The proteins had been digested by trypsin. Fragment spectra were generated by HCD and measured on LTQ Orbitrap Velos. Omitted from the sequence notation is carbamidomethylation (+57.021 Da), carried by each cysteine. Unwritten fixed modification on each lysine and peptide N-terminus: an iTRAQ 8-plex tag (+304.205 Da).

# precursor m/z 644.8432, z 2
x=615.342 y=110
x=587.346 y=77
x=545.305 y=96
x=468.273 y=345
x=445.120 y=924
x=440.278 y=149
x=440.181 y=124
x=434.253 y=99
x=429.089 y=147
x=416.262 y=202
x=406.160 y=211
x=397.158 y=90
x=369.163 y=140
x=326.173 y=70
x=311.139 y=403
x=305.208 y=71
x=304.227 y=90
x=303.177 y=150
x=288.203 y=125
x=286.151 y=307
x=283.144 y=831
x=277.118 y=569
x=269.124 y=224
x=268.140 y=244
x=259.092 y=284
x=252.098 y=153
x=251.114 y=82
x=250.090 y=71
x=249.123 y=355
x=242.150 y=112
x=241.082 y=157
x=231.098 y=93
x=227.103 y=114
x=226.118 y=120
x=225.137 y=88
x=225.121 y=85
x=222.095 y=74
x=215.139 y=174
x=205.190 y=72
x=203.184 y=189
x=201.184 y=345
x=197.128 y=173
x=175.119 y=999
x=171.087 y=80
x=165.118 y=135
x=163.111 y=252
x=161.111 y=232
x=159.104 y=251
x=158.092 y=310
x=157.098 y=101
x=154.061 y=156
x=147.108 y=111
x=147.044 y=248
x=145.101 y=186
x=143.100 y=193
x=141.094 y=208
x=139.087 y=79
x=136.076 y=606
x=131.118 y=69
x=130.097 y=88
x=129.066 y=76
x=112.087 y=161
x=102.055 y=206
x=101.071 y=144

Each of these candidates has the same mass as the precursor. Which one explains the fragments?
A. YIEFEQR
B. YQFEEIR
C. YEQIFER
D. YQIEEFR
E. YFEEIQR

Chosen: E (YFEEIQR). In terms of matched b and y ions, the counts are 3 for A, 3 for B, 2 for C, 2 for D and 6 for E.

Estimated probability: 99%
Fragment matches:
y1	175.119
imm Y	136.076
b1	468.273
y1-NH3	158.092
y2-NH3	286.151
int FEE	406.160
imm E	102.055
y3	416.262
imm R-NH3	112.087
y2	303.177
a1	440.278
imm Q	101.071
b2	615.342
y4	545.305
a2	587.346
cleaved tag	305.208